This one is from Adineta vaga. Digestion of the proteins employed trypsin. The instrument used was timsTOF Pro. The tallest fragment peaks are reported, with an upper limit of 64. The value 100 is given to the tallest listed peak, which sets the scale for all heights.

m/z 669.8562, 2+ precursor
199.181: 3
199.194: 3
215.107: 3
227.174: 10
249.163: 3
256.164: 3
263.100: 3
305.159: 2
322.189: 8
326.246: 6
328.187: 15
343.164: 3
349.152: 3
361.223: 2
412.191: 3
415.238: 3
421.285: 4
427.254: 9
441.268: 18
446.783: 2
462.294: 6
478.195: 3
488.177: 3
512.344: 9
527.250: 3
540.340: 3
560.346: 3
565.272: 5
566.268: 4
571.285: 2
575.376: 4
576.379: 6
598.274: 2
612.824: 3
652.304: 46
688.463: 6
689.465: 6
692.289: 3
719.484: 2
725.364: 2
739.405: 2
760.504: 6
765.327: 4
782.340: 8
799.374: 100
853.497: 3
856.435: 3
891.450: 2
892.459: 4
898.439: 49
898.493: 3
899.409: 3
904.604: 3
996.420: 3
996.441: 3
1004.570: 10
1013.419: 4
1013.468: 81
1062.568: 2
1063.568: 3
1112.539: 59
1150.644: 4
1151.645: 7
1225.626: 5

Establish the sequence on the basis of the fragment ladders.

The precursor ion (m/z 669.8562, charge 2+) has a neutral mass of 1337.698 Da.

Series: y; read from: C-terminus; start: water plus a proton (19.018):
y2 322.189: +303.171 = maybe F + R; order not shown
y4 565.272: +243.083 = maybe D + Q, or E + N, or G + W; order not shown
y5 652.304: +87.032 = S
y6 799.374: +147.070 = F
y7 898.439: +99.065 = V
y8 1013.468: +115.029 = D
y9 1112.539: +99.071 = V
y10 1225.626: +113.087 = L/I
Delta (MH+ - last y): 113.08 = L/I

b series | from N-terminus | start H+ (1.007):
b2 227.174: +226.167 = maybe L/I + L/I
b3 326.246: +99.072 = V
b4 441.268: +115.022 = D
b5 540.340: +99.072 = V

What the steps support is LLVDVFS[243.083 Da][303.171 Da]; they leave the rest open. Leu and Ile weigh the same, so both are written L.

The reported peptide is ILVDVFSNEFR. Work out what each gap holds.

NE weighs 243.086, for the gap of 243.083.
FR weighs 303.170, for the gap of 303.171.
The peptide's calculated mass is 1337.698 Da.

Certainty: secure
Annotation:
y2 322.189
y4 565.272
y5 652.304
y6 799.374
y7 898.439
y8 1013.468
y9 1112.539
y10 1225.626
b2 227.174
b3 326.246
b4 441.268
b5 540.340
y2-NH3 305.159
y6-NH3 782.340
y8-NH3 996.441
a2 199.181
a5 512.344
LVD internal 328.187
FSN internal 349.152
LVDV internal 427.254
FSNE internal 478.195